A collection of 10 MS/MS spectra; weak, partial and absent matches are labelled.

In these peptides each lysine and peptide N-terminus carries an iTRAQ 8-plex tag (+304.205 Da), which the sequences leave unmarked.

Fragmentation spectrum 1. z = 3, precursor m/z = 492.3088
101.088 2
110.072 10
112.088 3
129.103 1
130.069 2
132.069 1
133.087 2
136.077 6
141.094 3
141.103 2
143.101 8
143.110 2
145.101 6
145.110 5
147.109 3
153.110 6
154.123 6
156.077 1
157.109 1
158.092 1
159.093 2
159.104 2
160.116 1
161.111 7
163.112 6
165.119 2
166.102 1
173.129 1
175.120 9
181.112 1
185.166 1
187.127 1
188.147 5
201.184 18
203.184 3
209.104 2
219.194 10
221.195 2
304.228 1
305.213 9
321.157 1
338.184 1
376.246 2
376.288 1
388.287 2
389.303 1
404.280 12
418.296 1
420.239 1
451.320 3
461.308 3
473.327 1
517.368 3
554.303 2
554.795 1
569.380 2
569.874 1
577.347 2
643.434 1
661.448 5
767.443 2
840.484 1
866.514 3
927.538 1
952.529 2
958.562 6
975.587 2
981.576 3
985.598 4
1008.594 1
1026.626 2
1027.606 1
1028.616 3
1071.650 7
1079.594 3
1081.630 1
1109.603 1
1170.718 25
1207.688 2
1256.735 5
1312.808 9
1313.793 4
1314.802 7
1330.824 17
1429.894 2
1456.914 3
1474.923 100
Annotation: 175.120 y1 +R, 338.184 y2 +Y, 958.562 y5 +TSK, 1071.650 y6 +L, 404.280 b1 +V, 517.368 b2 +L, 569.380 b5(2+) +TSK, 157.109 y1-18, 158.092 y1-17, 321.157 y2-17, 840.484 y4-17, 376.288 a1, 1474.923 precursor, 112.088 imm R-17, 136.077 imm Y, 305.213 tag ion
Rank 1: VLTSKYR (confidence 40%)

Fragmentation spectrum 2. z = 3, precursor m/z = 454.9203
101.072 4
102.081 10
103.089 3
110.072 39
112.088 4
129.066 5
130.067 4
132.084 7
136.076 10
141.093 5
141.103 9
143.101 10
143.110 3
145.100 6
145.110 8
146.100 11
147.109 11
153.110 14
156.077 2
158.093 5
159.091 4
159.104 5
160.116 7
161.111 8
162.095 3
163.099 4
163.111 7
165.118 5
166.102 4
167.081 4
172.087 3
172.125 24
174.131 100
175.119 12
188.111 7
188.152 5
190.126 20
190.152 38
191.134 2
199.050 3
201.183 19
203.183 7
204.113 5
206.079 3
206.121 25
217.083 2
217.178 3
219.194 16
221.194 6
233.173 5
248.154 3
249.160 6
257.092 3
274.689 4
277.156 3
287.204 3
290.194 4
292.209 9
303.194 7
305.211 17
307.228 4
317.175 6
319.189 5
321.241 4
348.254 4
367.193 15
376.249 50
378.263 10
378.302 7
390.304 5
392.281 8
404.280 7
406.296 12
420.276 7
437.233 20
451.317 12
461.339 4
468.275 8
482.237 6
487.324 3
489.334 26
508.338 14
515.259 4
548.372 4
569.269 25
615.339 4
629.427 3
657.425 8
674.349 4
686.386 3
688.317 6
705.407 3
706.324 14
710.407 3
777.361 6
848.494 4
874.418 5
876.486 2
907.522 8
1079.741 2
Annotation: 175.119 y1 +R, 482.237 y4 +YSG, 569.269 y5 +S, 706.324 y6 +H, 777.361 y7 +A, 874.418 y8 +P, 376.249 b1 +A, 489.334 b2 +L, 657.425 b4 +PA, 158.093 y1-17, 688.317 y6-18, 348.254 a1, 461.339 a2, 629.427 a4, 110.072 imm H, 112.088 imm R-17, 136.076 imm Y, 305.211 tag ion
Rank 1: ALPAHSYSGR (confidence 90%)
From protein: Vitronectin (VTN, P04004) | Species: Homo sapiens | Peptide ends: one end was not made by the enzyme

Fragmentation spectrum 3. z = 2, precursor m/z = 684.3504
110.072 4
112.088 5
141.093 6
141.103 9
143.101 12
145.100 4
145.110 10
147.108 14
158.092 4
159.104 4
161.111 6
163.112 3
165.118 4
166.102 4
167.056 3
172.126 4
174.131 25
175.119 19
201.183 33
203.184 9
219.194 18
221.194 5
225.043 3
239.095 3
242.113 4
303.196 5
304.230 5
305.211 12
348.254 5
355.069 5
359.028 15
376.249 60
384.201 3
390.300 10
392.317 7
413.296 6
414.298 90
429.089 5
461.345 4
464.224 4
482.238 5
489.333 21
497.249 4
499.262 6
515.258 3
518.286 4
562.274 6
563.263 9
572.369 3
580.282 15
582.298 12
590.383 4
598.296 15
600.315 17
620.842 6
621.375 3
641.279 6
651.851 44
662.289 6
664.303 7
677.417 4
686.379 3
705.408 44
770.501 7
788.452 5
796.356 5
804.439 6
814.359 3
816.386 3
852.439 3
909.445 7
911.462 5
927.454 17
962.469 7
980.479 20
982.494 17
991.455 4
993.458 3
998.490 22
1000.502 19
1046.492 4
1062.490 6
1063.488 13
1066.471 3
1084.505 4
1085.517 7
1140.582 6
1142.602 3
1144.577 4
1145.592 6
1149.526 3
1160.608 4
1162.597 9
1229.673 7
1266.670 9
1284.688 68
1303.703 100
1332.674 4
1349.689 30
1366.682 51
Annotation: 175.119 y1 +R, 376.249 b1 +A, 489.333 b2 +L, 590.383 b3 +T, 705.408 b4 +D, 158.092 y1-17, 572.369 b3-18, 348.254 a1, 677.417 a4, 112.088 imm R-17, 305.211 tag ion
Rank 1: ALTDMPQ[+0.9840]MR (confidence 20%); or ALTDMPQMR isolated at M+1 (confidence 15%)
The extra dalton could be deamidation or an isotope peak.

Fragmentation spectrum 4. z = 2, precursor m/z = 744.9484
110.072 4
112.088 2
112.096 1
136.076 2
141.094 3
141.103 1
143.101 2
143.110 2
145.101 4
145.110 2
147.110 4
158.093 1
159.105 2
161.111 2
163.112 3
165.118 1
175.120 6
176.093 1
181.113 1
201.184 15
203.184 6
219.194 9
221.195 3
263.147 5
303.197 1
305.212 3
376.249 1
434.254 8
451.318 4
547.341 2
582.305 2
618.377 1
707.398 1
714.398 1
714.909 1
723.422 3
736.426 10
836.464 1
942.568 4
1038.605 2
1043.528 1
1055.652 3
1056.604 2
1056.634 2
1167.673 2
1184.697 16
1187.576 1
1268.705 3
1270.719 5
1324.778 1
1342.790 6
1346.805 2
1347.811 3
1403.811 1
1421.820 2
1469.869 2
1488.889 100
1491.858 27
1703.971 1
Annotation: 451.318 y1 +K, 942.568 y5, 1055.652 y6 +I, 434.254 b1 +E, 547.341 b2 +I, 618.377 b3 +A, 112.088 imm R-17, 136.076 imm Y, 305.212 tag ion
Rank 1: EIATYRK (confidence 45%)

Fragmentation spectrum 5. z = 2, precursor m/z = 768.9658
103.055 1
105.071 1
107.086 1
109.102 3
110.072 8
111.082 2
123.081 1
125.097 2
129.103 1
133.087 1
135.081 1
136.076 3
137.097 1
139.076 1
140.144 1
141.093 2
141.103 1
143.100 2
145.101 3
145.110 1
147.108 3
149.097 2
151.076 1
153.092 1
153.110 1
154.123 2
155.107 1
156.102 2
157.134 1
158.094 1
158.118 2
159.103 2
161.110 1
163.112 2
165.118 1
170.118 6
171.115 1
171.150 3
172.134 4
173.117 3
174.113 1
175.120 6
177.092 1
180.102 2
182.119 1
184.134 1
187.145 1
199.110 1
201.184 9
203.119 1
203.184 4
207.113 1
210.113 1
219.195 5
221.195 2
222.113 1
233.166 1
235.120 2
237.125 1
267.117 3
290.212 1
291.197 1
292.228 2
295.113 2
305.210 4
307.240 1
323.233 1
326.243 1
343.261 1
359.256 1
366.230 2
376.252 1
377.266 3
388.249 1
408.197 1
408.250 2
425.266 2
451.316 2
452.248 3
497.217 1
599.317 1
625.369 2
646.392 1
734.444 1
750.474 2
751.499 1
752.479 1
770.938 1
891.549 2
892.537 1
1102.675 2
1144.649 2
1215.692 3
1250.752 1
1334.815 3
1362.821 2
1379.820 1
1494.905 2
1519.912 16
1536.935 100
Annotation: 175.120 y1 +R, 891.549 y7, 376.252 b1 +A, 646.392 b3 +NR, 1102.675 b7, 625.369 b8(2+) +F, 1362.821 b9 +I, 158.094 y1-17, 1536.935 precursor
Rank 1: ANRPFLVFIR (confidence 40%)

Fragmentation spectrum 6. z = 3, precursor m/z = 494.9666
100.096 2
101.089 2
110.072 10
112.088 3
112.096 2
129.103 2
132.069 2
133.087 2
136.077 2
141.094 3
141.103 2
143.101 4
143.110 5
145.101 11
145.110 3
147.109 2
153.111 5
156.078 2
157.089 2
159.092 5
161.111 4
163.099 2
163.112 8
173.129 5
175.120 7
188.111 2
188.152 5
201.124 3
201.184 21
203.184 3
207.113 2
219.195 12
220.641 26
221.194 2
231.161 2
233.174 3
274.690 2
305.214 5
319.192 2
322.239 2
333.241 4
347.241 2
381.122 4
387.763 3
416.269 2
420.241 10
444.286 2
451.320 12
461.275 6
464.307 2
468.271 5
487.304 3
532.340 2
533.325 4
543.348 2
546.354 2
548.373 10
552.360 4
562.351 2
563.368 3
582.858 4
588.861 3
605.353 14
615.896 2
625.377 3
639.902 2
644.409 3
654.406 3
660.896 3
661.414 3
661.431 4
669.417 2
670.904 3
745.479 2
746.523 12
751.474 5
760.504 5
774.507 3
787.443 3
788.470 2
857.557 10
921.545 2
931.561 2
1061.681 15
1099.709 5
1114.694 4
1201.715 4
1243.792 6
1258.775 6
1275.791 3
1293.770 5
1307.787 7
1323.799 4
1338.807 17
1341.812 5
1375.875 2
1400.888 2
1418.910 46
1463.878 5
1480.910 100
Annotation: nothing assigned
Rank 1: not identified

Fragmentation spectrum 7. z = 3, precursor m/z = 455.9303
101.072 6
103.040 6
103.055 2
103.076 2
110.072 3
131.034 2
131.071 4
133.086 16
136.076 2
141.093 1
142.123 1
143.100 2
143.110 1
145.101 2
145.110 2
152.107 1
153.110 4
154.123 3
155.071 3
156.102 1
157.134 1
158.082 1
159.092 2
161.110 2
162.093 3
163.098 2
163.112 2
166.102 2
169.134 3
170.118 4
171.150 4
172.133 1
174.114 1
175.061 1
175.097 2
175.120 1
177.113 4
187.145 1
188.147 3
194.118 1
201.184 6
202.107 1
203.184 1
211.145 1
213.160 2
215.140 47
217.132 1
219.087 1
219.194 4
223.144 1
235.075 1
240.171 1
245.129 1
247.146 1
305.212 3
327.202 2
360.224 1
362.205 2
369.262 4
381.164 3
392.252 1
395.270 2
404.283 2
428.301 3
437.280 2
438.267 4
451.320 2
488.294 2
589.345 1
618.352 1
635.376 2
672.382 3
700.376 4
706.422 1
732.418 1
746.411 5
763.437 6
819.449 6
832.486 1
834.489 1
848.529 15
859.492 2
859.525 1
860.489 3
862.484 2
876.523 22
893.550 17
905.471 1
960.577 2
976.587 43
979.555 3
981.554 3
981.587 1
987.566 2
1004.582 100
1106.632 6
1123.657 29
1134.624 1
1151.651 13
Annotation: 215.140 y2 +PV, 362.205 y3 +F, 392.252 b1 +S, 635.376 b3 +SR, 706.422 b4 +A, 763.437 b5 +G, 876.523 b6 +L, 1004.582 b7 +Q, 1151.651 b8 +F, 618.352 b3-17, 746.411 b5-17, 859.492 b6-17, 987.566 b7-17, 1134.624 b8-17, 848.529 a6, 976.587 a7, 1123.657 a8, 217.132 internal-FP-28, 245.129 internal-FP, 101.072 imm Q, 305.212 tag ion
Rank 1: SSRAGLQFPV (confidence 99%)
Peptide ends: one end was not made by the enzyme

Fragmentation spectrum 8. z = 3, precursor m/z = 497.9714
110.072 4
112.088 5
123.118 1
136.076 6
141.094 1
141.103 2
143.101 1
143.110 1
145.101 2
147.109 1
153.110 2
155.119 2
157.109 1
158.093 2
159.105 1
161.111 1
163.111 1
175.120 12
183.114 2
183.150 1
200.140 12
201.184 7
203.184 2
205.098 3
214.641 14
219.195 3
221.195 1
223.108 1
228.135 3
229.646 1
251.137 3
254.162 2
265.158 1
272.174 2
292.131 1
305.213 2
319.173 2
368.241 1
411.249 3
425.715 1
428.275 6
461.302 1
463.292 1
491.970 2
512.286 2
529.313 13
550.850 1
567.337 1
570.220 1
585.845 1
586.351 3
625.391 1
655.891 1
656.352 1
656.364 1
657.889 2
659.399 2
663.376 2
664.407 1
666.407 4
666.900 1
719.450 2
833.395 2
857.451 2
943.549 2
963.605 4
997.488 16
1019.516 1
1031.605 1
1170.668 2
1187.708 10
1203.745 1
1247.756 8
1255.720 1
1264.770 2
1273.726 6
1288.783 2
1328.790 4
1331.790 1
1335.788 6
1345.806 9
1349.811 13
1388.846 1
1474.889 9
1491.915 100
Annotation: nothing assigned
Rank 1: no reliable match

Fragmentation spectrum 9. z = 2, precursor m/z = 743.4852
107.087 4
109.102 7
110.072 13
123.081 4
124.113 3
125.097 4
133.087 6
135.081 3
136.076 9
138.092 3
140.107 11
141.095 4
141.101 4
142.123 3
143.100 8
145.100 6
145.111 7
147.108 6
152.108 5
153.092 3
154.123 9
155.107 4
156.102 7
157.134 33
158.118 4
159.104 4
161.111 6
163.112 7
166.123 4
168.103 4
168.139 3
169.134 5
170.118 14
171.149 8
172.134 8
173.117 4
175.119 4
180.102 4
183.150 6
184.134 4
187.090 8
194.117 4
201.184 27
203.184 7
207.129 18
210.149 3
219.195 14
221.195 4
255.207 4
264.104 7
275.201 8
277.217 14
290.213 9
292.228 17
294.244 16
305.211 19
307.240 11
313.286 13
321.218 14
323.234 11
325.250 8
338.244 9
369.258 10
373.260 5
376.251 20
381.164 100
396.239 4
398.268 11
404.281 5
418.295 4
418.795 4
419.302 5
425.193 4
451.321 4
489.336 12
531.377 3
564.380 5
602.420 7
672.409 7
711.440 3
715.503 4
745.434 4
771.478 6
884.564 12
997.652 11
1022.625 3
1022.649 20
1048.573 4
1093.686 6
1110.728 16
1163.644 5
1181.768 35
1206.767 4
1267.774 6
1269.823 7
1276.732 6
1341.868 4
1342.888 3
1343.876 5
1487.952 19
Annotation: 373.260 y3 +RVV, 672.409 y6 +GLE, 771.478 y7 +V, 884.564 y8 +L, 997.652 y9 +I, 1110.728 y10 +L, 376.251 b1 +A, 489.336 b2 +L, 602.420 b3 +I, 715.503 b4 +L, 1269.823 b9, 1093.686 y10-17
Rank 1: ALILVGLERVV (confidence 85%)
From protein: Collagen alpha-3(VI) chain (COL6A3, P12111) | Species: Homo sapiens | Peptide ends: one end was not made by the enzyme

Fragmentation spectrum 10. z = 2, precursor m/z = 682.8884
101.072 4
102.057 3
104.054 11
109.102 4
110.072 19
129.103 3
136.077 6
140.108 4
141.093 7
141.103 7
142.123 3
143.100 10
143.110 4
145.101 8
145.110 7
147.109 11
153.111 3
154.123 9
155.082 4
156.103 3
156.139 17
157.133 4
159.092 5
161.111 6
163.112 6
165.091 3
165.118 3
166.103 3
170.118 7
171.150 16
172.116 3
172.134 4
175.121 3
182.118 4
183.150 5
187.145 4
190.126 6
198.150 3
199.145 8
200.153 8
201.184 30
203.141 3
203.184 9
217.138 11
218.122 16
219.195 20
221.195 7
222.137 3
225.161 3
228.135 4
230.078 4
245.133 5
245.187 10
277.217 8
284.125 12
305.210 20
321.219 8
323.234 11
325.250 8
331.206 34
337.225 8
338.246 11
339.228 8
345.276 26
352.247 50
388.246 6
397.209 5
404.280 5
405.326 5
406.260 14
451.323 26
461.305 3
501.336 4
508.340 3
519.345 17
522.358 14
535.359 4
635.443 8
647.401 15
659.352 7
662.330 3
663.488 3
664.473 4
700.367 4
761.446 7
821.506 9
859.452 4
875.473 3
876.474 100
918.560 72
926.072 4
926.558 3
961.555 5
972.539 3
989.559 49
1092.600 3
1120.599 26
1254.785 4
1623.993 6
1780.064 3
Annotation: 245.187 y2 +LL, 406.260 b1 +T, 519.345 b2 +I, 647.401 b3 +Q, 761.446 b4 +N, 876.474 b5 +D, 989.559 b6 +I, 1120.599 b7 +M, 700.367 y6-18, 501.336 b2-18, 859.452 b5-17, 972.539 b6-17, 1092.600 a7, 101.072 imm Q, 104.054 imm M, 305.210 tag ion
Rank 1: TIQNDIMLL (confidence 99%)
From protein: Cathepsin G (CTSG, P08311) | Species: Homo sapiens | Peptide ends: one end was not made by the enzyme

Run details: The sample was prepared from Homo sapiens. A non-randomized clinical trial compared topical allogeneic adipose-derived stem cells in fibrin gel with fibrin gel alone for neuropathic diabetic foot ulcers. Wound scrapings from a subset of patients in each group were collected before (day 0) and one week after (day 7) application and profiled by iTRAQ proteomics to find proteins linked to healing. The peptides result from digestion with trypsin. Instrument | Q Exactive. Peaks come from MaxQuant's processed lists, in which most multiply charged fragments are given as 1+.